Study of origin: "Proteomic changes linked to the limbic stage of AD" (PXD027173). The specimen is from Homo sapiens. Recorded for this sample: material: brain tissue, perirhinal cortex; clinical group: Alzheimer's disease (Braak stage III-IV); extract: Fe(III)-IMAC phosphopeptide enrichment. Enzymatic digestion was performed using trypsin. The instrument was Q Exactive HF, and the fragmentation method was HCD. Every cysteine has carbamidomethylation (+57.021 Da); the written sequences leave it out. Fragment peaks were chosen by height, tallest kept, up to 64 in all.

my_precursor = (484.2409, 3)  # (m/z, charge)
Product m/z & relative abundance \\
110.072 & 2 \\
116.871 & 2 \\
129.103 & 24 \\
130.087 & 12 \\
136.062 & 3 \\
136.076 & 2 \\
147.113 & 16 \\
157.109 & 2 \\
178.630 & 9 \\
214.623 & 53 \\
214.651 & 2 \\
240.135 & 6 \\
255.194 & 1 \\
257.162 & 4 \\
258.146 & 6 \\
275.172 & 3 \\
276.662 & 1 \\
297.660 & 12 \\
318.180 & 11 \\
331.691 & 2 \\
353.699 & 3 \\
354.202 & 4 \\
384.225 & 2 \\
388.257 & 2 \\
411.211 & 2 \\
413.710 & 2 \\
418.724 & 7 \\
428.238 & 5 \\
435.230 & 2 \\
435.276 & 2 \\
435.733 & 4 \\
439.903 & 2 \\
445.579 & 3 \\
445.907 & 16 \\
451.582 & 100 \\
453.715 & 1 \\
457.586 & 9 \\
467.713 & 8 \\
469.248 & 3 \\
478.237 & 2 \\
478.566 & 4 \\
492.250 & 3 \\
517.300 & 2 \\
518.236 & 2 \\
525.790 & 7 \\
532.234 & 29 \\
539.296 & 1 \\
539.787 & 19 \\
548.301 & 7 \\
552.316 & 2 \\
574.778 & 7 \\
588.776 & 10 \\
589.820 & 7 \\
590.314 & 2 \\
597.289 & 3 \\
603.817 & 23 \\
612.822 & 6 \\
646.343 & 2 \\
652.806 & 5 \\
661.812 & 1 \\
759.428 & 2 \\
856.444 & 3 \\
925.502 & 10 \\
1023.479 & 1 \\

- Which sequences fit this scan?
  RRDPS[+79.9663]LEEIQK [99%]

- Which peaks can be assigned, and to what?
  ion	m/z
y1-H2O+	129.103
y1-NH3+	130.087
y1+	147.113
b2++	157.109
b3++	214.623
y2-H2O+	257.162
y2-NH3+	258.146
y2+	275.172
b5-H3PO4++	297.660
b6-H3PO4++	354.202
y3+	388.257
b3-NH3+	411.211
b7-H3PO4++	418.724
b3+	428.238
p-H3PO4+++	451.582
b7++	467.713
p-H2O+++	478.237
p-NH3+++	478.566
y4+	517.300
b8++	532.234
b9-H3PO4++	539.787
b9++	588.776
b10-H3PO4++	603.817
y5+	646.343
b10++	652.806
y6+	759.428
y8-H3PO4+	925.502
y8+	1023.479

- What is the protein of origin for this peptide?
  Stathmin-4 (STMN4, Q9H169), residues 86 to 96.